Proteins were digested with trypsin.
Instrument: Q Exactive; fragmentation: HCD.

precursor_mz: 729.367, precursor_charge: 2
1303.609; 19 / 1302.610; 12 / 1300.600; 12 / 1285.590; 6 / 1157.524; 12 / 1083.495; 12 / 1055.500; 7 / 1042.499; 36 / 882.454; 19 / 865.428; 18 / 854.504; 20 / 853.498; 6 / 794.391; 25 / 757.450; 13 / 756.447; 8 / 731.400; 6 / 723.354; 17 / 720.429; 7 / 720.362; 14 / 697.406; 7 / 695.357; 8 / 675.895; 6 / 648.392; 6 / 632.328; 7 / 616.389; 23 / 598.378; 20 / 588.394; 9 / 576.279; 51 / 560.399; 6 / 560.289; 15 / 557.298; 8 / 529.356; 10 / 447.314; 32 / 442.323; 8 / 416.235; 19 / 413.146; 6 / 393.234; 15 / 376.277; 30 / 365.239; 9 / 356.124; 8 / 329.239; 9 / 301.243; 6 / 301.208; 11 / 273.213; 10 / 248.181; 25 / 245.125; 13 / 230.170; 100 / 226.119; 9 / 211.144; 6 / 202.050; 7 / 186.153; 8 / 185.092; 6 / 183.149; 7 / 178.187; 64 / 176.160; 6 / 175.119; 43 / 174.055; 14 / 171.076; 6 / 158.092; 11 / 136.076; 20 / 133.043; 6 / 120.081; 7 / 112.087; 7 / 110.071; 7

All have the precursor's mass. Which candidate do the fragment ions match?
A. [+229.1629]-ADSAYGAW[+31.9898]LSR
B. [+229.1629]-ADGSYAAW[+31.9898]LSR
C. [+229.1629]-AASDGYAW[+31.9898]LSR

Option: B; peptide: [+229.1629]-ADGSYAAW[+31.9898]LSR.

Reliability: 0.90
Fragment matches:
imm R-NH3 112.087
imm Y 136.076
y1-NH3 158.092
y1 175.119
tag ion 230.170
y2-NH3 245.125
a1 273.213
b1 301.208
b2 416.235
b4 560.289
y4-NH3 576.279
a5 695.357
p-H2O²⁺ 720.362
b5 723.354
b6 794.391
b7 865.428
y9 1042.499
a8 1055.500
b8 1083.495
y10 1157.524